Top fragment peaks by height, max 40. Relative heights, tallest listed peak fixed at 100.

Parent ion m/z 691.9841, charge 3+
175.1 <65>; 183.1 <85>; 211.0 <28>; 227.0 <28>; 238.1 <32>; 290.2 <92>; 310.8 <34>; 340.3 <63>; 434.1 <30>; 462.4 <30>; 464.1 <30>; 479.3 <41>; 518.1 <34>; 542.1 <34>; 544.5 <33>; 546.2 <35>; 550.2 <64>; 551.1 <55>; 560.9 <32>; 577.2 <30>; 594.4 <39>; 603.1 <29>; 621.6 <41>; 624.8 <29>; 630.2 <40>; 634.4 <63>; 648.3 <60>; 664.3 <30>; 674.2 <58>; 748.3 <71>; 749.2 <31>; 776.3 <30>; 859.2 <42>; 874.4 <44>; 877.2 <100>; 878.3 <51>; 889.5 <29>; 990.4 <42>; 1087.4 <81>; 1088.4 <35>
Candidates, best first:
* S(ph)PGSPAAPELPIETELDDR [0.75]
* SPGS(ph)PAAPELPIETELDDR [0.20]
Positional isomers that this scan does not fully resolve.
Taxon: Mus musculus
Peaks accounted for (best match): 877.2 -> y7, 290.2 -> y2, 1087.4 -> y9, 748.3 -> y6, 175.1 -> y1, 550.2 -> b7-H3PO4 or b12-H3PO4 2+, 648.3 -> b7, 878.3 -> y7 M+1, 874.4 -> b9, 990.4 -> y8, 479.3 -> b6-H3PO4, 1088.4 -> y9 M+1, 518.1 -> y4, 544.5 -> y9 2+, 749.2 -> y6 M+1, 664.3 -> b13 2+, 577.2 -> b6, 889.5 -> b10-H3PO4

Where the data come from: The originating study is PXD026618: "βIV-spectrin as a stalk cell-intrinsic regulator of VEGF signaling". The sample derives from Mus musculus. Conditions of this sample: material: endothelial cells; extract: phosphopeptide enrichment, Fe-NTA. MS/MS acquired on Orbitrap Fusion Lumos. Fragment m/z values are accurate only to about 0.5.